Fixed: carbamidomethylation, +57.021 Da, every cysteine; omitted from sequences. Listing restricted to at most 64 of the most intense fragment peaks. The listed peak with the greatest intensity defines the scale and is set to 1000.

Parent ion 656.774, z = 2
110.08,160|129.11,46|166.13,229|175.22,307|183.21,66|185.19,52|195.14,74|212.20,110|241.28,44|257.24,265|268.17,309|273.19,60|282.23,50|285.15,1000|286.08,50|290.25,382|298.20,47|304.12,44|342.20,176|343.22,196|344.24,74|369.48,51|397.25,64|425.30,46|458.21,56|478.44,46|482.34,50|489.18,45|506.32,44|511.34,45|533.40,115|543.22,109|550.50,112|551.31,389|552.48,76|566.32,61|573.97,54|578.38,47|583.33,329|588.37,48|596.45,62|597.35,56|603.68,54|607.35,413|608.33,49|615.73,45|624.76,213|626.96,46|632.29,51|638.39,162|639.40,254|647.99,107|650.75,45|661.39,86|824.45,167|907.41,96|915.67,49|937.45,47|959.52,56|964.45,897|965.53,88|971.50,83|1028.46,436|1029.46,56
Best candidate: FHGM[Oxidation]YQQDDR (confidence 99%)
Elemental formula: C55H77N17O19S; Intensity explained: 41%; Backbone bonds with an ion: 8 of 9; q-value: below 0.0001; Precursor neutral mass: 1311.533 Da; Order not fixed by the main ion series: Q7-D8
Fragment matches: 110.08 -> immonium H, 175.22 -> y1, 257.24 -> a2, 273.19 -> y2-NH3, 285.15 -> b2, 290.25 -> y2, 342.20 -> b3, 489.18 -> b4, 533.40 -> y4, 583.33 -> y9^2, 647.99 -> precursor-H2O^2, 661.39 -> y5, 824.45 -> y6, 971.50 -> y7, 1028.46 -> y8, 1029.46 -> y8 M+1

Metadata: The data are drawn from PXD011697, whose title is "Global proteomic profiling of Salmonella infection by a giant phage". Organism of origin: Salmonella phage SPN3US. Sample details: material: cells; medium: M9CA medium with glucose. Cleaved with trypsin. The mass spectrometer was Orbitrap Fusion Lumos. MS2 resolution: low (0.5 m/z tolerance).